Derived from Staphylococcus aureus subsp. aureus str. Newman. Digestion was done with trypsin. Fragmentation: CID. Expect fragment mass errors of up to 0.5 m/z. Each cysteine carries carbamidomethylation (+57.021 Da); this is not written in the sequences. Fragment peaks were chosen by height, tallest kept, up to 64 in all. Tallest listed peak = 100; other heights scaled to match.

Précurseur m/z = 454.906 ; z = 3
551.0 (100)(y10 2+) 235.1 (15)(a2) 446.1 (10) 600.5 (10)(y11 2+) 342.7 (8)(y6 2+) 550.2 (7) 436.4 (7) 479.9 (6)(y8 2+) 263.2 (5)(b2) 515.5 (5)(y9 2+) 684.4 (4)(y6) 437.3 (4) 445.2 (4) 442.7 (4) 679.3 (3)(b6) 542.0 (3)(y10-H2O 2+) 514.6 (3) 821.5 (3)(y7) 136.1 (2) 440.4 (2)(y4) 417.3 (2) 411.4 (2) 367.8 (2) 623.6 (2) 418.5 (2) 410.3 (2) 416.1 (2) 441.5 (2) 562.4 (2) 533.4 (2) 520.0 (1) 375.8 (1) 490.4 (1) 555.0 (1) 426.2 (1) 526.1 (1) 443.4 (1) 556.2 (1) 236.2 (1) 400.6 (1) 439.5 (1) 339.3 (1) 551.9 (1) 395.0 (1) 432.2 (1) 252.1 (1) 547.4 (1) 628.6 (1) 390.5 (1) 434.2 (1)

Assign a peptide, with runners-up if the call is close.
YVAAHHPFTSPK(+8) [0.99]

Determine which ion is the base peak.
The signal at m/z 551.0 corresponds to y10 2+, namely the last 10 residues (AAHHPFTSPK), charge 2+.

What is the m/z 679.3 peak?
The ion b6 accounts for m/z 679.3: the first 6 residues (YVAAHH), charge 1+.

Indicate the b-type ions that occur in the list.
b2 and b6.

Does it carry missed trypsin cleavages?
The peptide contains none.